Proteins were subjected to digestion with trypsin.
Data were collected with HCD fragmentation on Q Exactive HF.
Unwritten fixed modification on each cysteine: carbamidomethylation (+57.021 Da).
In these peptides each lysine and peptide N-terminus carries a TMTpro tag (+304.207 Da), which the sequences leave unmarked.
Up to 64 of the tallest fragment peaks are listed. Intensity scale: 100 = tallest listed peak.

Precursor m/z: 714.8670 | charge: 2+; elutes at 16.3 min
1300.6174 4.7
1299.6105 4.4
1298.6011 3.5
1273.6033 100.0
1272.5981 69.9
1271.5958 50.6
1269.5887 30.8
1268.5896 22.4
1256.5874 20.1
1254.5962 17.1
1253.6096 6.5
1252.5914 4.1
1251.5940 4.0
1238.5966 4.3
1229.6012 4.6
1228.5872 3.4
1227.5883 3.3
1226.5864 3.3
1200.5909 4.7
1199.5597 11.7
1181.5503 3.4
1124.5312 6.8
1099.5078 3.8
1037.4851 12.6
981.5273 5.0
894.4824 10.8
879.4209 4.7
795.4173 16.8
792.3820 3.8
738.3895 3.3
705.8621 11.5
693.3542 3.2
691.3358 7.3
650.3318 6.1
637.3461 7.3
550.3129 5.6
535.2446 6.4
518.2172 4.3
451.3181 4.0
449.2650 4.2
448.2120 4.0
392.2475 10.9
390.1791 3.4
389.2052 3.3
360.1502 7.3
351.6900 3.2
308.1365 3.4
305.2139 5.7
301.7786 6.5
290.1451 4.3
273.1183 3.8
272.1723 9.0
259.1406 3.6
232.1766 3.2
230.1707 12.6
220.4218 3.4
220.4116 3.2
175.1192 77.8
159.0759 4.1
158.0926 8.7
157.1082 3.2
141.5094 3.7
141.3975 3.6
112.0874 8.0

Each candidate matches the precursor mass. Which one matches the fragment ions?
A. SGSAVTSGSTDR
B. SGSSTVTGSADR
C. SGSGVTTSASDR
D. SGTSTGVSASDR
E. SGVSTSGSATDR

The peptide is SGTSTGVSASDR (D). In terms of matched b and y ions, the counts are 8 for A, 8 for B, 10 for C, 17 for D and 6 for E.

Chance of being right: 99%
Labelled peaks: 175.1192 (y_1), 290.1451 (y_2), 448.2120 (y_4), 535.2446 (y_5), 691.3358 (y_7), 792.3820 (y_8), 879.4209 (y_9), 1037.4851 (y_11), 392.2475 (b_1), 449.2650 (b_2), 550.3129 (b_3), 637.3461 (b_4), 738.3895 (b_5), 795.4173 (b_6), 894.4824 (b_7), 981.5273 (b_8), 1254.5962 (b_11), 157.1082 (y_1-H2O), 158.0926 (y_1-NH3), 273.1183 (y_2-NH3), 360.1502 (y_3-NH3), 518.2172 (y_5-NH3), 705.8621 (precursor-H2O^2+), 112.0874 (Imm-R-NH3), 305.2139 (whole tag)